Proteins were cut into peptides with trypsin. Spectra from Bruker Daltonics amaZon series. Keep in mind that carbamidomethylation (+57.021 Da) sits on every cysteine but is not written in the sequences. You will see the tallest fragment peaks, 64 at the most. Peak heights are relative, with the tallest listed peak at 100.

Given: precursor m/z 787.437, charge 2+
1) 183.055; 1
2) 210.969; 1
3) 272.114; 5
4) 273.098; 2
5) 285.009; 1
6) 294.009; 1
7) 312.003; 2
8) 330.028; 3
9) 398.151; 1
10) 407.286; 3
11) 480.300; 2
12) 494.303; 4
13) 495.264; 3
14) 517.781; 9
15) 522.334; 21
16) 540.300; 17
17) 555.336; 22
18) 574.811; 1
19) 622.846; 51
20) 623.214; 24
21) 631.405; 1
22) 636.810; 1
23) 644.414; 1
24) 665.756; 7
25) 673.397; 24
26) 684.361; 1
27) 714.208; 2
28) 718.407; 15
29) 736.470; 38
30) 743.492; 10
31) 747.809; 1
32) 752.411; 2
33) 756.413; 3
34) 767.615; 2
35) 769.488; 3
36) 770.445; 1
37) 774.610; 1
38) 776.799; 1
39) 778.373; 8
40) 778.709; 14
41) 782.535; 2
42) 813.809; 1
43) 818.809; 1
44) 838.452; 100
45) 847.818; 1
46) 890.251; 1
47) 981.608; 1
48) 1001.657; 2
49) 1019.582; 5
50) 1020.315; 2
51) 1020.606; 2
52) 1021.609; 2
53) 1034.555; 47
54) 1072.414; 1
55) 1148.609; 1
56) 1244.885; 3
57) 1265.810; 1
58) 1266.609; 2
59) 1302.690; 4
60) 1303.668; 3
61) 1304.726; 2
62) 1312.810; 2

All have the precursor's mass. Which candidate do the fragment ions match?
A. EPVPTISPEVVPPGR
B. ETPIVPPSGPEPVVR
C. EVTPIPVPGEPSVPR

Select C (EVTPIPVPGEPSVPR). Matched b and y ions stand at 1 for A, 3 for B and 8 for C.

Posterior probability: 99%
Peak annotations: {"y10++": 517.781, "b5": 540.300, "y5": 555.336, "y12++": 622.846, "y6": 684.361, "b7-H2O": 718.407, "y8": 838.452, "y10": 1034.555, "b13": 1302.690}